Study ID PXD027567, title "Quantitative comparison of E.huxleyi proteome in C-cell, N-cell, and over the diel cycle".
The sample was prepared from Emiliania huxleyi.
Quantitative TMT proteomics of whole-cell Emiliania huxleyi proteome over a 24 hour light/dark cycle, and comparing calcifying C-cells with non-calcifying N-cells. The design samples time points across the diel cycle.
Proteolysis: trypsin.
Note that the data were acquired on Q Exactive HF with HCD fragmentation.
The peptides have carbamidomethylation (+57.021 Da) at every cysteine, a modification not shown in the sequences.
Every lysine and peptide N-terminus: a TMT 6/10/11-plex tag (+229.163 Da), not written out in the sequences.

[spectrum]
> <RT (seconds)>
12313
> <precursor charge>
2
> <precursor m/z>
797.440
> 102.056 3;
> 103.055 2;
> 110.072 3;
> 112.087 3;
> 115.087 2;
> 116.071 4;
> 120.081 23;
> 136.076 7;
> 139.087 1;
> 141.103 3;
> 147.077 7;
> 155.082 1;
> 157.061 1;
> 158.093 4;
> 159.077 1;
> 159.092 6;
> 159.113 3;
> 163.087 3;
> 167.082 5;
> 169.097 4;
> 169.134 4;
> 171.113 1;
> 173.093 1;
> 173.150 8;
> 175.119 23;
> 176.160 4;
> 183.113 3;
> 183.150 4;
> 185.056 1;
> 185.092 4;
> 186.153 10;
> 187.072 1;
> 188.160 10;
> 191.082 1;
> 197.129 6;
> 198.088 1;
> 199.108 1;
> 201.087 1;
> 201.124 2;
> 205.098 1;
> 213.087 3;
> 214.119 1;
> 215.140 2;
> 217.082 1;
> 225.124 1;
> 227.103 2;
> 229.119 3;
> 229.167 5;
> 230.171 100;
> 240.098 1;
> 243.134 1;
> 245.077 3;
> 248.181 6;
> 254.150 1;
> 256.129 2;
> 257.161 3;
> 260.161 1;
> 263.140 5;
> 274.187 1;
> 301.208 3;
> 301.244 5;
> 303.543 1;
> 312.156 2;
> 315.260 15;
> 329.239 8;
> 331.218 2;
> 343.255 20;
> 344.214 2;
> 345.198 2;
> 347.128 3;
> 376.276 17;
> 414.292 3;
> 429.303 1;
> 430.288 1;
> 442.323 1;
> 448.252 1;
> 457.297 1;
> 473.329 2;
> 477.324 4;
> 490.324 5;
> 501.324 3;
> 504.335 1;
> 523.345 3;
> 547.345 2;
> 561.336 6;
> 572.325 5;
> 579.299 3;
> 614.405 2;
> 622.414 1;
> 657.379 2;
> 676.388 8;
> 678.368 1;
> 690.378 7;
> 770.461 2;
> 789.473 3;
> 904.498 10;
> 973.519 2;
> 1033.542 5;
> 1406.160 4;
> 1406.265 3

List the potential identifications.
#1 LFGELDELSSVR: 99%

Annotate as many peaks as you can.
imm(E) 102.056
imm(R-NH3) 112.087
imm(F) 120.081
y1-NH3 158.093
y1 175.119
cleaved tag 230.171
y2-NH3 257.161
y2 274.187
a1 315.260
b1 343.255
y4 448.252
b2 490.324
b3 547.345
y5 561.336
b4 676.388
y6 690.378
b5 789.473
b6 904.498
b7 1033.542

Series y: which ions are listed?
y1, y2, y4, y5 and y6.

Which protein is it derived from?
Probable enoyl-CoA hydratase, mitochondrial (EHUX00137_LOCUS20619, A0A7S3SID0), residues 129 to 140 (shared; other genes: 2).

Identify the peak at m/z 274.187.
Ion y2 is the peak at m/z 274.187: the last 2 residues (VR), charge 1+.

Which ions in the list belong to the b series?
b1, b2, b3, b4, b5, b6 and b7.